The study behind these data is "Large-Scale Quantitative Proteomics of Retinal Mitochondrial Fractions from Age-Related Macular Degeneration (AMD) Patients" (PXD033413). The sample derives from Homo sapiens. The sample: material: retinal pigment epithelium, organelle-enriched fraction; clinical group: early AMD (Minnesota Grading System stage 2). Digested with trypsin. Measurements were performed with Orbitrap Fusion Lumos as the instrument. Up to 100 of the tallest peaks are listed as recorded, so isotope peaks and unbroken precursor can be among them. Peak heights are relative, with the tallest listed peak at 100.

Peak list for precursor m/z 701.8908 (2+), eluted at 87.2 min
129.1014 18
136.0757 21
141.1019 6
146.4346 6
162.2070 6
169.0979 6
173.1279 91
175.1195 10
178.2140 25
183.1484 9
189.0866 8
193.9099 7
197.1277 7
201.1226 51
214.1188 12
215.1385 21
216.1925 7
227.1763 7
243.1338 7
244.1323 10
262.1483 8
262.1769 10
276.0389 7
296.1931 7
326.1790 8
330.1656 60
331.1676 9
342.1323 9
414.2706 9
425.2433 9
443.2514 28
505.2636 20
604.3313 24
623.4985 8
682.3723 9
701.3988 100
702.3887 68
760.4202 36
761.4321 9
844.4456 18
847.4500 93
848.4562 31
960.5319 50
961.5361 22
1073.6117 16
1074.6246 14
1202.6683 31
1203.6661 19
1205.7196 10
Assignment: unknown
Measured neutral mass: 1401.767 Da